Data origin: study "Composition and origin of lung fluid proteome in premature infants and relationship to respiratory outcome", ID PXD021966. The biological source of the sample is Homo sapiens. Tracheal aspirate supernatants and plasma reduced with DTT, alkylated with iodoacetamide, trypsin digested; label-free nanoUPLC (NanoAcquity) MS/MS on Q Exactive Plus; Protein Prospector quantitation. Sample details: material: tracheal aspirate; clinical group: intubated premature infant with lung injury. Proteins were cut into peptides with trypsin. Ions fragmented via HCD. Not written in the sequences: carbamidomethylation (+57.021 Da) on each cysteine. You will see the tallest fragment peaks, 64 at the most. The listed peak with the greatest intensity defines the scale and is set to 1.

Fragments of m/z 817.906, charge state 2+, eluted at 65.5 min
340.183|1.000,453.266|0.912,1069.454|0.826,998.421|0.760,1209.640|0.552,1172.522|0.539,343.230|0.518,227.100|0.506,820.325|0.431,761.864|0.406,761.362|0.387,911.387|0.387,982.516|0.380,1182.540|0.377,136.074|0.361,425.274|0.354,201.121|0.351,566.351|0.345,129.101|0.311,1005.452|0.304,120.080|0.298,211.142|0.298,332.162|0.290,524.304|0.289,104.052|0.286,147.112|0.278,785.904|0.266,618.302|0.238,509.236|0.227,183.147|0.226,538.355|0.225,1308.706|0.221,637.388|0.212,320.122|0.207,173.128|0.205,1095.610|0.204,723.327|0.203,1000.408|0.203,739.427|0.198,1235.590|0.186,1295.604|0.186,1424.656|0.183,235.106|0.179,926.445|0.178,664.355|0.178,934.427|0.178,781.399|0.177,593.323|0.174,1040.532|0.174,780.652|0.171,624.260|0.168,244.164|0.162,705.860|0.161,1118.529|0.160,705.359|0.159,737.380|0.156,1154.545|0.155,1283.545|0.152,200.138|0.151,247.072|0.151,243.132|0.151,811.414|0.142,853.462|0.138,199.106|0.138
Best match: IPELLASGMVDNM[Oxidation]TK
Probability: 99%
Formula: C69H119N17O24S2; Monoisotopic mass: 1633.8055 Da; Bond coverage: 11 of 14; Species: Homo sapiens; Observed mass: 1633.797 Da
Labelled peaks: 104.052 immonium M, 129.101 y(1)-H2O, 147.112 y(1), 183.147 a(2), 211.142 b(2), 340.183 b(3), 425.274 a(4), 453.266 b(4), 509.236 y(4), 524.304 int. PELLA, 538.355 a(5), 566.351 b(5), 624.260 y(5), 637.388 b(6), 723.327 y(6), 761.362 y(14)²⁺, 761.864 y(14)²⁺ iso1, 785.904 precursor-CH4SO²⁺, 911.387 y(8), 934.427 y(9)-CH4SO, 998.421 y(9), 1005.452 y(10)-CH4SO, 1069.454 y(10), 1182.540 y(11), 1424.656 y(13)